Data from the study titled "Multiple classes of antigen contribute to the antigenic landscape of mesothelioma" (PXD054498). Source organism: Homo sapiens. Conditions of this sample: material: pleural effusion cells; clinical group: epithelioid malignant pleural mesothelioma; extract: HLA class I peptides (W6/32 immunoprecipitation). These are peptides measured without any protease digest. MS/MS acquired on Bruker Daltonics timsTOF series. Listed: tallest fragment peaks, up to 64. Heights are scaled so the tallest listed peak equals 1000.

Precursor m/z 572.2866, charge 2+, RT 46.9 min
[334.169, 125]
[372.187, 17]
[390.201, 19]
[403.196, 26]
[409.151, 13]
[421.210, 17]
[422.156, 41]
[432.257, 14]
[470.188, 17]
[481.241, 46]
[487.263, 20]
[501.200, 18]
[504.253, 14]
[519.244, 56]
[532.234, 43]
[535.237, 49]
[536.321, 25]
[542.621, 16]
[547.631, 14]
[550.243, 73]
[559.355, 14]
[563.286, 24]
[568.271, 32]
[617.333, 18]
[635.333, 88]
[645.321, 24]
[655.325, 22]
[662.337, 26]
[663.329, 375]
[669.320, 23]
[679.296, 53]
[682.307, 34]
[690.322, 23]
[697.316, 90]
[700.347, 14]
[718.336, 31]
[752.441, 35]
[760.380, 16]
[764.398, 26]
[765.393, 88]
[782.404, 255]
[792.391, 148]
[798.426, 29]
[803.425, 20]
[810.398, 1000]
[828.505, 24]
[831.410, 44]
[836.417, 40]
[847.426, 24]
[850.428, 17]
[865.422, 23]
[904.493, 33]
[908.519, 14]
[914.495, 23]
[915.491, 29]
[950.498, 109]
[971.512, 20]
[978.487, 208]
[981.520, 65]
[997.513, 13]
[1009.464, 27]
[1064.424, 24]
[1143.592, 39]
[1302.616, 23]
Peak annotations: y4 = 481.241, b3 = 421.210, b4 = 550.243, b5 = 663.329, b6 = 810.398, b8 = 978.487, b3-H2O = 403.196, b4-H2O = 532.234, b5-H2O = 645.321, b6-H2O = 792.391, a5 = 635.333, a6 = 782.404, a8 = 950.498, parent-H2O^2 = 563.286, internal ELF-H2O = 372.187, internal ELF = 390.201, internal YEE = 422.156, internal EELF = 519.244, internal YEEL = 535.237
Best match: KYEELFPAF
Estimated probability: 0.99
Next best: nothing close
Modifications: none; Precursor mass error: -5.4 ppm; Backbone bonds with an ion: 5 of 8; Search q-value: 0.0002; Protein match: Alpha-soluble NSF attachment protein (NAPA, P54920); Taxon: Homo sapiens; Order not shown by the fragments: K1-E3, P7-A8